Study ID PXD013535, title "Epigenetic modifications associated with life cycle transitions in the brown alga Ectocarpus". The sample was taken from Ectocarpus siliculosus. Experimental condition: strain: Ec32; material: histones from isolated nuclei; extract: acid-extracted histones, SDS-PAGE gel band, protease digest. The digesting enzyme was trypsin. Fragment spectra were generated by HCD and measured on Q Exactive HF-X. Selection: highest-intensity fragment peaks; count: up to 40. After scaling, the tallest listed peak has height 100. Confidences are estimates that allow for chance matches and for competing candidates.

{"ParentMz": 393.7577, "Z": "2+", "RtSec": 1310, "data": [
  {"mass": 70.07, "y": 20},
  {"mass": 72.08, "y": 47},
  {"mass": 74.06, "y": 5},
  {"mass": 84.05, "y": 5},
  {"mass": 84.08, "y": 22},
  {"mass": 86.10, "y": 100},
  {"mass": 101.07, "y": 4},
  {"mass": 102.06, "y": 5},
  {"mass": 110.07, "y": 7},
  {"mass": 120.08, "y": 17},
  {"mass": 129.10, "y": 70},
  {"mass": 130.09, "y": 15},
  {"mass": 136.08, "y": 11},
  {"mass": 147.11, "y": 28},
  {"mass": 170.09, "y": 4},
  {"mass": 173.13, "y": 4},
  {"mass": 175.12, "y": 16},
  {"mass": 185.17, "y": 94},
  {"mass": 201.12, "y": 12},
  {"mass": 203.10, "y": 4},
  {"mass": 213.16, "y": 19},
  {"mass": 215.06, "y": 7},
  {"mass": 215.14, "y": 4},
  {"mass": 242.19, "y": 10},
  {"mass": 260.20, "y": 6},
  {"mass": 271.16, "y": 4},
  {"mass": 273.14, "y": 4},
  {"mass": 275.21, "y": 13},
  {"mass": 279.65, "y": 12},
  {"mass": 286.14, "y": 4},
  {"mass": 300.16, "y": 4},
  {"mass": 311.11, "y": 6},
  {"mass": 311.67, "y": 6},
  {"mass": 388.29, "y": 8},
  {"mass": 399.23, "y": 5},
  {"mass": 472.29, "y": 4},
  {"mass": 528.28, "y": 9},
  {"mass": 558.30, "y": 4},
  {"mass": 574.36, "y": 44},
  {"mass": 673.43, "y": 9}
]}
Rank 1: LVGEIKK
Estimated confidence: near certain, 99%
Mods: none
Formula: C36H67N9O10
Calculated mass: 785.5011 Da
Share of listed intensity explained: 74%
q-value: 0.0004
Observed mass: 785.501 Da
Peaks accounted for:
ion	m/z
imm L/I	86.10
a2	185.17
y1-18	129.10
imm V	72.08
y5	574.36
y1	147.11
imm K-17	84.08
b2	213.16
y1-17	130.09
y2	275.21
a3	242.19
y6	673.43
y3	388.29
imm E-18	84.05
imm E	102.06
int. GEI	300.16
int. VGE	286.14